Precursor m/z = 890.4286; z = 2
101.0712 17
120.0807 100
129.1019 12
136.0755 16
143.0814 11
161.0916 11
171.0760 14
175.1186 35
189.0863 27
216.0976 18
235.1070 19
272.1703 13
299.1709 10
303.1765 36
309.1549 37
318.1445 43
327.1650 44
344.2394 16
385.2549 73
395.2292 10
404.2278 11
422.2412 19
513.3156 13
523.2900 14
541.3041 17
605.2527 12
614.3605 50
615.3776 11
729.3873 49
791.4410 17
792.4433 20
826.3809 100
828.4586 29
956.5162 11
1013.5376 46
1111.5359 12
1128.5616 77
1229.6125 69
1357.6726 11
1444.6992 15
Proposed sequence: STFSQTN[+0.9840]GQVDTQPIR (near certain, 99%)
Error: -0.5 ppm
Share of listed intensity explained: 70%
Backbone bonds with an ion: 13 of 15
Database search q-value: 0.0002
Measured neutral mass: 1778.843 Da
Explained peaks: 175.1186 is y1, 385.2549 is y3, 513.3156 is y4, 614.3605 is y5, 729.3873 is y6, 828.4586 is y7, 956.5162 is y8, 1013.5376 is y9, 1128.5616 is y10, 1229.6125 is y11, 1357.6726 is y12, 1444.6992 is y13, 189.0863 is b2, 1111.5359 is y10-NH3, 171.0760 is b2-H2O, 318.1445 is b3-H2O, 161.0916 is a2, 216.0976 is int(SQ), 235.1070 is int(FS), 309.1549 is int(TQP-H2O), 327.1650 is int(TQP), 101.0712 is imm(Q), 120.0807 is imm(F)

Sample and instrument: Sampled organism(s): Drosophila melanogaster. Protease used: trypsin. The instrument in this experiment was Q Exactive; ions were fragmented by HCD.